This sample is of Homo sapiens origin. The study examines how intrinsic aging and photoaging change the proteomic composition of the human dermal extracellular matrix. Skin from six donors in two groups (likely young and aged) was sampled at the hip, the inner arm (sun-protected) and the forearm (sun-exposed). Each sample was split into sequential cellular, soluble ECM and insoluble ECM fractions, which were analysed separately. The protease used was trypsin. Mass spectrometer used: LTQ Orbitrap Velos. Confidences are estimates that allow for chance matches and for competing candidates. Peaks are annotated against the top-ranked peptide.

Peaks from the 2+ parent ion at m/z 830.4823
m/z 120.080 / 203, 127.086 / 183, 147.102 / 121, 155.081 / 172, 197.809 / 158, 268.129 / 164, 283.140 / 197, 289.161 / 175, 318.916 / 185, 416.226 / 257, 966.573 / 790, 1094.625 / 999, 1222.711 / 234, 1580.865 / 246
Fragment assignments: [(416.226, "y4+"), (966.573, "y10+"), (1094.625, "y12+ +GA"), (155.081, "b2+ +GP"), (283.140, "b3+ +Q"), (127.086, "a2+")]
Top candidate: GPQGLLGAPGILGLPGSR (prob. 90%)
Share of listed intensity explained: 64% | Bonds covered: 5 of 17 | Protein: Collagen alpha-2(I) chain (COL1A2, P08123) | Measured neutral mass: 1658.950 Da | Specificity: one end was not made by the enzyme | Order taken from the database: G1-P2, G4-L6, G7-A8, P9-L14, P15-R18